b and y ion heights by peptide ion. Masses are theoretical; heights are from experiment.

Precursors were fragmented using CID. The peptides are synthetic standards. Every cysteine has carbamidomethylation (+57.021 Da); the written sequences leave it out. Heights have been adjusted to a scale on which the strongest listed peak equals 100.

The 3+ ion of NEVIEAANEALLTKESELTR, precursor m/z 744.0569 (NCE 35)
ion 944.505: 100 = y17^2
ion 887.963: 55 = y16^2
ion 823.441: 19 = y15^2
ion 343.161: 18 = b3
ion 787.923: 13 = y14^2
ion 244.093: 8 = b2
ion 456.245: 4 = b4
ion 727.362: 3 = b7
ion 595.343: 3 = y10^2
ion 585.288: 3 = b5
ion 538.801: 3 = y9^2
ion 734.368: 3 = y6
ion 656.325: 2 = b6
ion 752.404: 2 = y13^2
ion 605.325: 1 = y5
ion 963.511: 1 = y8
ion 1041.485: 1 = b10
ion 695.383: 1 = y12^2
ion 482.259: 1 = y8^2
ion 862.463: 1 = y7
ion 1154.569: 1 = b11
ion 518.293: 1 = y4
ion 389.251: 1 = y3
ion 978.002: 1 = b18^2
ion 1028.526: 1 = b19^2
ion 1076.595: 1 = y9
ion 841.405: 1 = b8
ion 813.423: 1 = b15^2
ion 276.167: 1 = y2
ion 970.448: 1 = b9
ion 1267.653: 1 = b12
ion 1260.716: 1 = y11
ion 1389.758: 1 = y12

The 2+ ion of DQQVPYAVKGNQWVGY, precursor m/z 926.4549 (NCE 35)
ion 1381.690: 100 = y12
ion 807.407: 80 = b14^2
ion 835.918: 67 = b15^2
ion 471.220: 45 = b4
ion 901.441: 33 = b8
ion 951.468: 29 = y8
ion 757.873: 23 = b13^2
ion 372.151: 21 = b3
ion 868.941: 20 = y15^2
ion 802.373: 12 = b7
ion 1328.659: 10 = b12
ion 1121.574: 10 = y10
ion 1050.537: 10 = y9
ion 691.349: 9 = y12^2
ion 823.373: 9 = y7
ion 731.336: 8 = b6
ion 804.912: 8 = y14^2
ion 652.309: 8 = y5
ion 1200.601: 7 = b11
ion 740.883: 6 = y13^2
ion 524.250: 6 = y4
ion 1480.758: 6 = y13
ion 1514.739: 5 = b13
ion 1086.558: 4 = b10
ion 1029.536: 4 = b9
ion 766.352: 4 = y6
ion 664.833: 4 = b12^2
ion 1284.637: 4 = y11
ion 515.272: 3 = b9^2
ion 338.171: 3 = y3
ion 561.291: 2 = y10^2
ion 600.804: 2 = b11^2
ion 568.273: 1 = b5
ion 476.238: 1 = y8^2
ion 1608.817: 1 = y14
ion 1670.828: 1 = b15
ion 1613.807: 1 = b14

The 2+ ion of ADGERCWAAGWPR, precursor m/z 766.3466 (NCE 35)
ion 673.315: 100 = y11^2
ion 580.283: 5 = y9^2
ion 438.177: 4 = b7^2
ion 1260.521: 3 = b11
ion 1003.457: 3 = y8
ion 1074.442: 2 = b10
ion 586.310: 2 = y5
ion 657.347: 2 = y6
ion 843.426: 2 = y7
ion 515.273: 2 = y4
ion 272.172: 2 = y2
ion 1017.421: 1 = b9
ion 730.828: 1 = y12^2
ion 529.237: 1 = b5
ion 946.384: 1 = b8
ion 458.251: 1 = y3
ion 689.267: 1 = b6
ion 644.804: 1 = y10^2
ion 875.346: 1 = b7
ion 1357.574: 1 = b12
ion 537.725: 1 = b10^2
ion 473.695: 1 = b8^2
ion 502.232: 1 = y8^2
ion 509.214: 1 = b9^2
ion 373.135: 1 = b4
ion 244.093: 1 = b3
ion 422.217: 1 = y7^2
ion 345.137: 1 = b6^2
ion 679.291: 1 = b12^2
ion 1288.600: 1 = y10
ion 329.177: 1 = y6^2
ion 1159.558: 1 = y9
ion 1460.649: 1 = y12

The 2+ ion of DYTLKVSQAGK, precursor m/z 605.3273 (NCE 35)
ion 547.814: 100 = y10^2
ion 589.330: 55 = y6
ion 717.425: 54 = y7
ion 466.282: 53 = y9^2
ion 490.262: 39 = y5
ion 830.509: 36 = y8
ion 931.557: 26 = y9
ion 380.145: 22 = b3
ion 720.393: 21 = b6
ion 279.098: 10 = b2
ion 807.425: 8 = b7
ion 403.230: 8 = y4
ion 415.758: 7 = y8^2
ion 275.171: 7 = y3
ion 1063.542: 5 = b10
ion 493.229: 5 = b4
ion 1006.520: 5 = b9
ion 359.216: 4 = y7^2
ion 204.134: 4 = y2
ion 935.483: 4 = b8
ion 621.324: 3 = b5
ion 532.275: 3 = b10^2
ion 404.216: 2 = b7^2
ion 468.245: 1 = b8^2
ion 311.166: 1 = b5^2
ion 295.169: 1 = y6^2

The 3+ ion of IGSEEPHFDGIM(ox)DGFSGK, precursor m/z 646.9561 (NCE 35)
ion 913.388: 100 = y17^2
ion 884.878: 72 = y16^2
ion 712.319: 49 = y13^2
ion 841.362: 12 = y15^2
ion 757.319: 10 = y7
ion 776.840: 10 = y14^2
ion 610.283: 9 = y6
ion 927.424: 7 = y9
ion 495.256: 6 = y5
ion 379.163: 4 = y7^2
ion 595.263: 4 = y11^2
ion 663.793: 3 = y12^2
ion 516.230: 3 = b5
ion 591.775: 3 = b11^2
ion 1042.451: 3 = y10
ion 722.806: 2 = b13^2
ion 868.367: 2 = b16^2
ion 506.722: 2 = b9^2
ion 824.851: 2 = b15^2
ion 1189.519: 2 = y11
ion 750.342: 2 = b7
ion 535.233: 2 = b10^2
ion 435.705: 2 = y8^2
ion 870.403: 2 = y8
ion 464.216: 2 = y9^2
ion 258.145: 1 = b3
ion 896.878: 1 = b17^2
ion 1012.437: 1 = b9
ion 387.187: 1 = b4
ion 375.674: 1 = b7^2
ion 1069.458: 1 = b10
ion 897.410: 1 = b8
ion 291.166: 1 = y3
ion 521.729: 1 = y10^2
ion 449.209: 1 = b8^2
ion 1182.543: 1 = b11
ion 204.134: 1 = y2
ion 438.235: 1 = y4
ion 1423.631: 1 = y13
ion 751.317: 1 = b14^2
ion 1326.578: 1 = y12
ion 305.645: 1 = y6^2

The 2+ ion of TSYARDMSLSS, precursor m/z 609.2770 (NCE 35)
ion 1025.472: 100 = b9
ion 556.756: 83 = b10^2
ion 825.356: 36 = b7
ion 912.388: 25 = b8
ion 513.240: 24 = b9^2
ion 193.082: 17 = y2
ion 1029.467: 15 = y9
ion 515.237: 15 = y9^2
ion 866.404: 12 = y8
ion 795.367: 8 = y7
ion 579.289: 7 = b5
ion 393.198: 6 = y4
ion 694.315: 4 = b6
ion 306.166: 4 = y3
ion 524.238: 4 = y5
ion 1112.504: 2 = b10
ion 423.187: 2 = b4
ion 639.265: 2 = y6
ion 189.087: 2 = b2
ion 352.150: 2 = b3
ion 558.753: 2 = y10^2
ion 433.705: 2 = y8^2
ion 456.698: 1 = b8^2
ion 290.148: 1 = b5^2
ion 413.182: 1 = b7^2
ion 398.187: 1 = y7^2
ion 1116.499: 1 = y10
ion 347.661: 1 = b6^2